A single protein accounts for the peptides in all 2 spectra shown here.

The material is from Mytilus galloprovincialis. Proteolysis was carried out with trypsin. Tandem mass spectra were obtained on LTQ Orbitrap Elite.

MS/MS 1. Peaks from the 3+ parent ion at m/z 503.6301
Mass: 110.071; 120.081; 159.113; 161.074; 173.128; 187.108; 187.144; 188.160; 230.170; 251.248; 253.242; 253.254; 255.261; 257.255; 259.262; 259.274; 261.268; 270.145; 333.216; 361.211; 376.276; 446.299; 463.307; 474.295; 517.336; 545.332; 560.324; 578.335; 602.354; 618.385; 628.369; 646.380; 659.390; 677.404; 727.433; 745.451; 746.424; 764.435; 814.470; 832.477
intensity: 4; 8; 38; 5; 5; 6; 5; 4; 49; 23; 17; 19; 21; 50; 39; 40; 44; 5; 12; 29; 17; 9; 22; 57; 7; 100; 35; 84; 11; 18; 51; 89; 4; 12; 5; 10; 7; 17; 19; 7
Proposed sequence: [TMT6plex]-MLATVSVDSK[TMT6plex], 99%
Fragment assignments: 376.276 [y1 +K[TMT6plex]]; 463.307 [y2 +S]; 578.335 [y3 +D]; 677.404 [y4 +V]; 764.435 [y5 +S]; 361.211 [b1 +[TMT6plex]-M]; 474.295 [b2 +L]; 545.332 [b3 +A]; 646.380 [b4 +T]; 745.451 [b5 +V]; 832.477 [b6 +S]; 560.324 [y3-H2O]; 659.390 [y4-H2O]; 746.424 [y5-H2O]; 628.369 [b4-H2O]; 727.433 [b5-H2O]; 814.470 [b6-H2O]; 333.216 [a1]; 446.299 [a2]; 517.336 [a3]; 618.385 [a4]; 159.113 [internal VS-CO]; 187.108 [internal VS]; 230.170 [cleaved tag]

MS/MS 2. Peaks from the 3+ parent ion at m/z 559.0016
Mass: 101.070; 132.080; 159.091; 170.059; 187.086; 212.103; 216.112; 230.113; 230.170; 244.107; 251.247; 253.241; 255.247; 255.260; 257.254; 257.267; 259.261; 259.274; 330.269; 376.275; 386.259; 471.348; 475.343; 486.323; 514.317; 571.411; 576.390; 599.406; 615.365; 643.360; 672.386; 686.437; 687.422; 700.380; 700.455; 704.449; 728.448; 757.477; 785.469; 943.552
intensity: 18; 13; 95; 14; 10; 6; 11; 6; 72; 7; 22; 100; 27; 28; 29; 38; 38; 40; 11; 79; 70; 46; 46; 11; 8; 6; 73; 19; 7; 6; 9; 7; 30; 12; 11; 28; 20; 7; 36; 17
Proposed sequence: IK[TMT6plex]QEGWQTVK[TMT6plex], 99%
Fragment assignments: 376.275 [y1 +K[TMT6plex]]; 475.343 [y2 +V]; 576.390 [y3 +T]; 704.449 [y4 +Q]; 471.348 [b2 +IK[TMT6plex]]; 599.406 [b3 +Q]; 728.448 [b4 +E]; 785.469 [b5 +G]; 686.437 [y4-H2O]; 687.422 [y4-NH3]; 571.411 [a3]; 700.455 [a4]; 757.477 [a5]; 212.103 [internal QT-H2O]; 216.112 [internal GW-CO]; 230.113 [internal QT]; 244.107 [internal GW]; 486.323 [internal K[TMT6plex]Q]; 615.365 [internal K[TMT6plex]QE]; 672.386 [internal K[TMT6plex]QEG]; 101.070 [Q immonium]; 159.091 [W immonium]; 230.170 [cleaved tag]

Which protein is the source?
Vitellogenin domain-containing protein (MGAL_10B068583, A0A8B6DJL7).